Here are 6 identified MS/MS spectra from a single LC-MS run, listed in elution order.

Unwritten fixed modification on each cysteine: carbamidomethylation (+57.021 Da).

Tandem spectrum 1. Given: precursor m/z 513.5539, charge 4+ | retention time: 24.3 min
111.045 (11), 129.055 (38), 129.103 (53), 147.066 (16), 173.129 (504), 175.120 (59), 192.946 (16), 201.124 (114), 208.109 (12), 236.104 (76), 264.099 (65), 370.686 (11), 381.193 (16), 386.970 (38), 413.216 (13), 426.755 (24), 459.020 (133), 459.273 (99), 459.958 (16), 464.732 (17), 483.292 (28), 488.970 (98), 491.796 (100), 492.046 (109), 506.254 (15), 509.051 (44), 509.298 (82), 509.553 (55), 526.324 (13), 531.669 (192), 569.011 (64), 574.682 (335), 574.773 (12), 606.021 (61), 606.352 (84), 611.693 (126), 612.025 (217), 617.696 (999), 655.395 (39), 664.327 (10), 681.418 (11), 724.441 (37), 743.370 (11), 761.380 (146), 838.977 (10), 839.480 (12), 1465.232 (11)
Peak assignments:
ion	m/z
a2	173.129
y1	175.120
b2	201.124
y11^3	459.958
y12^3	488.970
y16^4	491.796
y16^4+i	492.046
precursor-H2O^4	509.051
precursor-NH3^4	509.298
precursor-NH3^4+i	509.553
y13^3	531.669
y14^3	574.682
y15^3	617.696
y16^3	655.395
y12-NH3^2	724.441
Best hit: SLEEKSHKRNSVRLVIR - highly likely
Mass error: +5.1 ppm
Bond coverage: 7 of 16
Taxon: Homo sapiens

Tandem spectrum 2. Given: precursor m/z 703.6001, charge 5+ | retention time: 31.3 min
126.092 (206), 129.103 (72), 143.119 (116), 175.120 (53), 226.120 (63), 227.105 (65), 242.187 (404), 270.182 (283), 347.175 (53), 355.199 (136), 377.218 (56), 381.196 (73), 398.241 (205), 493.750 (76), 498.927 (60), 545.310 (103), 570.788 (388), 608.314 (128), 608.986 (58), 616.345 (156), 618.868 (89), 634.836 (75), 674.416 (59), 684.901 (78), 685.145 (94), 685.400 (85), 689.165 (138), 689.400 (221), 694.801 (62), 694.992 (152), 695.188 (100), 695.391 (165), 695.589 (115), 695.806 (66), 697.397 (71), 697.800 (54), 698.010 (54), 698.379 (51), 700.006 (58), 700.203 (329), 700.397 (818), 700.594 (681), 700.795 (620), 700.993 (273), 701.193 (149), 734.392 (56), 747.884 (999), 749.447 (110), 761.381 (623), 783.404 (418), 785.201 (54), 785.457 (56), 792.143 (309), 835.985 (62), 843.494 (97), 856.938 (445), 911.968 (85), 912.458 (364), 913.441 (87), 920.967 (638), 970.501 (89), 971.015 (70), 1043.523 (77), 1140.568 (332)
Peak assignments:
ion	m/z
y1	175.120
internal PQ	226.120
internal PE	227.105
b6-NH3^2	347.175
internal PEK	355.199
y3	377.218
y7^2	381.196
y9^2	493.750
y14^3	498.927
y11^2	570.788
y12^2	634.836
precursor-H2O^5	700.006
precursor-NH3^5	700.203
precursor-NH3^5+i	700.397
precursor-NH3^5+2i	700.594
precursor-NH3^5+3i	700.795
y14^2	747.884
b19^3	749.447
y7	761.381
y15^2	783.404
b20^3	792.143
b22^3	843.494
y16^2	856.938
y17-H2O^2	911.968
y17-NH3^2	912.458
y17^2	920.967
y18^2	970.501
y10	1043.523
y11	1140.568
Best hit: SHKRNSVRLVIRKVQFAPEKPGPQPSAETTR - highly likely
Mass error: +5.7 ppm
Bond coverage: 12 of 30
Taxon: Homo sapiens

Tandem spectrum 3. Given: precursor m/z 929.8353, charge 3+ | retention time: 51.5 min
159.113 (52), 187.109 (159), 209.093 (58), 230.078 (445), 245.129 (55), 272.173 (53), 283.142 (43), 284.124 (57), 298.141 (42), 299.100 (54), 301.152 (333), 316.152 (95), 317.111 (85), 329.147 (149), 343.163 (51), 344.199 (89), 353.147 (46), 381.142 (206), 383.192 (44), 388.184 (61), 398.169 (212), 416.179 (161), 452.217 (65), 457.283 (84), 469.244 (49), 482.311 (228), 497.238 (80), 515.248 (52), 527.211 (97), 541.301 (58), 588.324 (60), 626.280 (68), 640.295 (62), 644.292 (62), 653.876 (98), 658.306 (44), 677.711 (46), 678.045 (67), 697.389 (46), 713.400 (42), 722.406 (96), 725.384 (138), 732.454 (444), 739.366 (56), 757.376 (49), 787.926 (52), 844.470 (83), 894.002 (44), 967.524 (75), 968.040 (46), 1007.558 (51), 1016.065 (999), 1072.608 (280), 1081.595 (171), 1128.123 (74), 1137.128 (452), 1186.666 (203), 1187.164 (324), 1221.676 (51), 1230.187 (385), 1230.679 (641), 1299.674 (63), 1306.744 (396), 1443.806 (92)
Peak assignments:
ion	m/z
internal VS-CO	159.113
internal VS	187.109
b3	230.078
internal PF	245.129
y2	272.173
internal SVE-H2O	298.141
a4	301.152
internal SVE	316.152
b4	329.147
internal PFV	344.199
a5	388.184
b5-H2O	398.169
b5	416.179
internal LPFV	457.283
y4	482.311
b6-H2O	497.238
b6	515.248
y9^2	541.301
internal PFVLM	588.324
b7-H2O	626.280
b7	644.292
y11^2	653.876
y12-H2O^2	713.400
y12^2	722.406
internal PFVLMH	725.384
y6	732.454
b8-H2O	739.366
b8	757.376
y13^2	787.926
y14^2	844.470
y15^2	894.002
y17-NH3^2	1007.558
y17^2	1016.065
y18^2	1072.608
y9	1081.595
y19-H2O^2	1128.123
y19^2	1137.128
y20^2	1186.666
y20^2+i	1187.164
y21-NH3^2	1221.676
y21^2	1230.187
y21^2+i	1230.679
y11	1306.744
y12	1443.806
Best hit: GGDVSVELPFVLMHPKPHDHIPLPR - almost certain
Mass error: +5.4 ppm
Bond coverage: 15 of 24
Taxon: Homo sapiens

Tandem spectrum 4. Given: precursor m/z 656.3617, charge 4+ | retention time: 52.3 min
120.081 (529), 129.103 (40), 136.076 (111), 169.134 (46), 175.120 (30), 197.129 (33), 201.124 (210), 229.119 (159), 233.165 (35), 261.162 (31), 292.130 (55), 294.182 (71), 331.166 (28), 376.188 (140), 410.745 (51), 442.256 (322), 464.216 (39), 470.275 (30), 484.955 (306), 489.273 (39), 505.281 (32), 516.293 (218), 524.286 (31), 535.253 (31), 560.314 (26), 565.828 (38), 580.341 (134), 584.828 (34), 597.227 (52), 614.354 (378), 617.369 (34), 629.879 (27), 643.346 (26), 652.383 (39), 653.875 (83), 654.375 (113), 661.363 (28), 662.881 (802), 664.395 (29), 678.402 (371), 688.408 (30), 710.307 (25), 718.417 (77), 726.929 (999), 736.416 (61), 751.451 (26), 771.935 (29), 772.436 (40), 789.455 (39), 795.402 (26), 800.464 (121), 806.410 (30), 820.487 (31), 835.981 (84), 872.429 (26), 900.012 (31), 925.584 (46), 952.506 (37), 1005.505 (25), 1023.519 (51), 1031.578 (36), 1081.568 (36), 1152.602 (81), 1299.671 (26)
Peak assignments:
ion	m/z
immonium F	120.081
immonium Y	136.076
internal PV-CO	169.134
y1	175.120
internal PV	197.129
internal DL-CO	201.124
internal DL	229.119
internal LF-CO	233.165
internal LF	261.162
internal YQ	292.130
internal PPV	294.182
internal DLF	376.188
y7^2	410.745
y12^3	442.256
internal ATYQ	464.216
y4	470.275
internal DLFI	489.273
internal PPVPN	505.281
y9^2	516.293
y10^2	565.828
y11^2	614.354
b5	617.369
y12-H2O^2	653.875
y12-H2O^2+i	654.375
y12^2	662.881
b6	688.408
y13^2	736.416
y14^2	771.935
y14^2+i	772.436
b7	789.455
y7	820.487
y9	1031.578
Best hit: KDLFIATYQAFPPVPNPPRPPTR - almost certain
Mass error: +2.2 ppm
Bond coverage: 12 of 22
Taxon: Homo sapiens

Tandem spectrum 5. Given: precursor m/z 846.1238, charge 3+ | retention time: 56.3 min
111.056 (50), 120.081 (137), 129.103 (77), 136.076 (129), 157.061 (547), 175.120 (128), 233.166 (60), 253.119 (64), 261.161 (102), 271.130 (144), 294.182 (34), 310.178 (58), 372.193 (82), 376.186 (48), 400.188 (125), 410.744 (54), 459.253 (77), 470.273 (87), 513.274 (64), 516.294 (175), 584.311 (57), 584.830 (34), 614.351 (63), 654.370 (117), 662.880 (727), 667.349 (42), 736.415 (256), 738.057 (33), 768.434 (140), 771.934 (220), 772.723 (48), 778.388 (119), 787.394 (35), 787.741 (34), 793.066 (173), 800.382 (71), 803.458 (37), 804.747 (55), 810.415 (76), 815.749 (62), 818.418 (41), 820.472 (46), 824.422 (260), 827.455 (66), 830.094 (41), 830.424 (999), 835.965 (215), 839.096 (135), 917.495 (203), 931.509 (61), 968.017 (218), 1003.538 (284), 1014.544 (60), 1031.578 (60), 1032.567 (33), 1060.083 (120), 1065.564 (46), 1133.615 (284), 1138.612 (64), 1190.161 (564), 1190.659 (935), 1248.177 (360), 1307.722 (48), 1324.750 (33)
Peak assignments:
ion	m/z
immonium F	120.081
immonium Y	136.076
y1	175.120
internal LF-CO	233.166
b2-H2O	253.119
internal LF	261.161
b2	271.130
internal PPV	294.182
b3-H2O	400.188
y7^2	410.744
y8-NH3^2	459.253
y4	470.273
b4-H2O	513.274
y9^2	516.294
b5-H2O	584.311
y11^2	614.351
y12-NH3^2	654.370
y12^2	662.880
y13^2	736.415
y14^2	771.934
y7-NH3	803.458
y15-NH3^2	827.455
y15^2	835.965
y16^2	917.495
y17^2	968.017
y18^2	1003.538
y9-NH3	1014.544
y9	1031.578
y19^2	1060.083
y20^2	1133.615
y21^2	1190.161
y21^2+i	1190.659
y12-NH3	1307.722
y12	1324.750
Best hit: (+42.01)-DLFIATYQAFPPVPNPPRPPTR - almost certain
Mass error: +8.7 ppm
Bond coverage: 15 of 21
Taxon: Homo sapiens

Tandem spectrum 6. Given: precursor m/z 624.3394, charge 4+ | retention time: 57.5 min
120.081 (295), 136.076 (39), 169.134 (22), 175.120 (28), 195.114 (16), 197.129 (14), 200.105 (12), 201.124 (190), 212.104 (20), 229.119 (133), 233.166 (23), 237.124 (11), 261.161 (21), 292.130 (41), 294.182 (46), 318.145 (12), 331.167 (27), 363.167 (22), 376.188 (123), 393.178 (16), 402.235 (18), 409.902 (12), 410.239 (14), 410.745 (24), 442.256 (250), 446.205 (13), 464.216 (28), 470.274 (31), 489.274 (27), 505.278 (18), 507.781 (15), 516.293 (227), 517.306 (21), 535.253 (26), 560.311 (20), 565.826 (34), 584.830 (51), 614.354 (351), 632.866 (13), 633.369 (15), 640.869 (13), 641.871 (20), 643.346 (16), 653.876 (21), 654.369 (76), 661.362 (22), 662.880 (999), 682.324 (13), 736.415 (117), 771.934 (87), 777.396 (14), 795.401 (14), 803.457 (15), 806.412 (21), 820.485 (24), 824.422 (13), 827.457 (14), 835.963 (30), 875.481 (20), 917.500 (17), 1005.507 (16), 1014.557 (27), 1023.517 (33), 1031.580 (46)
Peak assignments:
ion	m/z
immonium F	120.081
immonium Y	136.076
internal PV-CO	169.134
y1	175.120
internal PP	195.114
internal PV	197.129
internal QA	200.105
a2	201.124
internal PN	212.104
b2	229.119
internal LF-CO	233.166
internal LF	261.161
internal YQ	292.130
internal PPV	294.182
internal YQA	363.167
b3	376.188
internal TYQ	393.178
y7-NH3^2	402.235
y11^3	409.902
y11^3+i	410.239
y7^2	410.745
y12^3	442.256
internal ATYQ	464.216
y4	470.274
b4	489.274
internal PPVPN	505.278
y9-NH3^2	507.781
y9^2	516.293
b5	560.311
y10^2	565.826
y11^2	614.354
b6-H2O	643.346
y12-H2O^2	653.876
y12-NH3^2	654.369
b6	661.362
y12^2	662.880
y13^2	736.415
y14^2	771.934
y7-NH3	803.457
b7-H2O	806.412
y7	820.485
b7	824.422
y15-NH3^2	827.457
y15^2	835.963
y16^2	917.500
b9-H2O	1005.507
y9-NH3	1014.557
b9	1023.517
y9	1031.580
Best hit: DLFIATYQAFPPVPNPPRPPTR - almost certain
Mass error: +4.7 ppm
Bond coverage: 15 of 21
Taxon: Homo sapiens

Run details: Taxon: Homo sapiens. Digested with trypsin. The experiment used HCD for fragmentation.